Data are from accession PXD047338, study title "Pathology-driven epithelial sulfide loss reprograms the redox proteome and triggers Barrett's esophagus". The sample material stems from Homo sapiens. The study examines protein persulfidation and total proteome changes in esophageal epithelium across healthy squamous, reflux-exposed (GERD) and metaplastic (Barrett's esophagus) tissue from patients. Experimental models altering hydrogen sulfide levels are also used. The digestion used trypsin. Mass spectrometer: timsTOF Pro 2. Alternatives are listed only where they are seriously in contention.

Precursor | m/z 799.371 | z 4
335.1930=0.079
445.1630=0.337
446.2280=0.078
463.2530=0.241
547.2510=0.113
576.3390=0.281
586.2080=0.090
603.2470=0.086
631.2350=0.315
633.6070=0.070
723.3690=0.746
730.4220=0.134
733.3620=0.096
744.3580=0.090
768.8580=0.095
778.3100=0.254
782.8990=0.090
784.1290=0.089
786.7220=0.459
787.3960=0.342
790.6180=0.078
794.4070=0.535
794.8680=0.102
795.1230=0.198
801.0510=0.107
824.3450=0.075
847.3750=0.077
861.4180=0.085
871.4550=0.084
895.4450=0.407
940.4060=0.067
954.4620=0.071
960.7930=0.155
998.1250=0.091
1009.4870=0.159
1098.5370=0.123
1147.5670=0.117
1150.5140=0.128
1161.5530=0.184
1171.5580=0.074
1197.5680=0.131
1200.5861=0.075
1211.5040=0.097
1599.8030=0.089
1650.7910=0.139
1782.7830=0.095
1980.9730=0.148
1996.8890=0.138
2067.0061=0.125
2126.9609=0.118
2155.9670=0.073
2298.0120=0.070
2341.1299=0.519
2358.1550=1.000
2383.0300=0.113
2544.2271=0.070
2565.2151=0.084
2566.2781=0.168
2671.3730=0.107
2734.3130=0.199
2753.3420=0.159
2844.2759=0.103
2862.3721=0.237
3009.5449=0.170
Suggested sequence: DAEEWFHTKSAELN(-nh3)KEVSTNTAM(ox)IQTSK (confidence 30%) or none of these (confidence 70%)
Ions assigned:
335.1930=0.079 y3
445.1630=0.337 b4
446.2280=0.078 y4-NH3
463.2530=0.241 y4
547.2510=0.113 unknown
576.3390=0.281 y5
586.2080=0.090 unknown
603.2470=0.086 unknown
631.2350=0.315 b5
633.6070=0.070 unknown
723.3690=0.746 y6
730.4220=0.134 unknown
733.3620=0.096 unknown
744.3580=0.090 unknown
768.8580=0.095 unknown
778.3100=0.254 b6
782.8990=0.090 unknown
784.1290=0.089 unknown
786.7220=0.459 unknown
787.3960=0.342 unknown
790.6180=0.078 unknown
794.4070=0.535 y7
794.8680=0.102 parent-H2O 4+
795.1230=0.198 parent-NH3 4+
801.0510=0.107 b21 3+
824.3450=0.075 unknown
847.3750=0.077 unknown
861.4180=0.085 unknown
871.4550=0.084 unknown
895.4450=0.407 y8
940.4060=0.067 unknown
954.4620=0.071 unknown
960.7930=0.155 unknown
998.1250=0.091 unknown
1009.4870=0.159 y9
1098.5370=0.123 unknown
1147.5670=0.117 unknown
1150.5140=0.128 b20 2+
1161.5530=0.184 unknown
1171.5580=0.074 unknown
1197.5680=0.131 y11
1200.5861=0.075 y22-NH3 2+
1211.5040=0.097 unknown
1599.8030=0.089 unknown
1650.7910=0.139 y15
1782.7830=0.095 unknown
1980.9730=0.148 unknown
1996.8890=0.138 unknown
2067.0061=0.125 unknown
2126.9609=0.118 unknown
2155.9670=0.073 unknown
2298.0120=0.070 unknown
2341.1299=0.519 unknown
2358.1550=1.000 unknown
2383.0300=0.113 unknown
2544.2271=0.070 unknown
2565.2151=0.084 unknown
2566.2781=0.168 unknown
2671.3730=0.107 unknown
2734.3130=0.199 unknown
2753.3420=0.159 unknown
2844.2759=0.103 unknown
2862.3721=0.237 y25-NH3
3009.5449=0.170 unknown